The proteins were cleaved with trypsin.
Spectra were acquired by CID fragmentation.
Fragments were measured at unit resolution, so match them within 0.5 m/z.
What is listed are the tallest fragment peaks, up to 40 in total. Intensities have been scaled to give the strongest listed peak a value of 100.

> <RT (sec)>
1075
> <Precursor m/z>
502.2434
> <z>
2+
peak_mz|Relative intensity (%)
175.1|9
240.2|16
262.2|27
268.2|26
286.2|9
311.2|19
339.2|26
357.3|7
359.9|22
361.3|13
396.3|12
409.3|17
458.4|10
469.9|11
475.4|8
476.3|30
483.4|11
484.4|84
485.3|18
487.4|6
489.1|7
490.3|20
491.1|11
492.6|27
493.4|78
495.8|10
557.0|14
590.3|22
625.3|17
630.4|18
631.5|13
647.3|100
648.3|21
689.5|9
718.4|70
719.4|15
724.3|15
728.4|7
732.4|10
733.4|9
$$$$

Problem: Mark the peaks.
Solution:
y1+ 175.1
y2+ 262.2
b3-H2O+ 268.2
b3+ 286.2
b4-H2O+ 339.2
b4+ 357.3
y7++ 359.9
y3+ 361.3
y8++ 409.3
y4+ 476.3
precursor-H2O++ 493.4
y5+ 590.3
b7-H2O+ 625.3
y6-NH3+ 630.4
y6+ 647.3
y6+ M+1 648.3
y7+ 718.4
y7+ M+1 719.4
b8-H2O+ 724.3

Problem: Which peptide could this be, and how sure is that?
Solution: EGVAGNDVSR (confident)

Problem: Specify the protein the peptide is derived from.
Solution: AMP deaminase (A0A8W8L5V8), residues 769 to 778; it is shared, with other genes numbering 2.